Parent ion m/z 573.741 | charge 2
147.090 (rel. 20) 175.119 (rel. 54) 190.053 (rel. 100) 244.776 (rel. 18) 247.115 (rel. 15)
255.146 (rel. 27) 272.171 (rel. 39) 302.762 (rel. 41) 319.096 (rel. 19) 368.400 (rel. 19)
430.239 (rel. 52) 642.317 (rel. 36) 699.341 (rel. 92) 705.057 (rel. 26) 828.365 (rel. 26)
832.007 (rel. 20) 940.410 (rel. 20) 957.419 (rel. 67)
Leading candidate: (ac)-M(ox)EEGPDGTPR
Estimated confidence: 0.99
Modified residues: acetylation on the N-terminus and oxidation on M1
Monoisotopic mass: 1145.4659 Da
Share of listed intensity explained: 70%
Backbone bonds with an ion: 7 of 9
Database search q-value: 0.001
Taxon: Chlamydomonas reinhardtii
Identified fragments:
147.090 (rel. 20) [?] 175.119 (rel. 54) [y1] 190.053 (rel. 100) [b1] 244.776 (rel. 18) [?] 247.115 (rel. 15) [?]
255.146 (rel. 27) [y2-NH3] 272.171 (rel. 39) [y2] 302.762 (rel. 41) [?] 319.096 (rel. 19) [b2] 368.400 (rel. 19) [?]
430.239 (rel. 52) [y4] 642.317 (rel. 36) [y6] 699.341 (rel. 92) [y7] 705.057 (rel. 26) [?] 828.365 (rel. 26) [?]
832.007 (rel. 20) [?] 940.410 (rel. 20) [?] 957.419 (rel. 67) [y9]

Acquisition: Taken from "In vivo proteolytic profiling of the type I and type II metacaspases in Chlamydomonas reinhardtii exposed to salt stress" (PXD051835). The sample was obtained from Chlamydomonas reinhardtii. Sample details: material: cells; extract: N-terminal peptides enriched by strong cation exchange; mix: wild type (light label) and metacaspase mutant (heavy label). Digestion of the proteins employed trypsin. Run on Q Exactive HF, fragmented with HCD.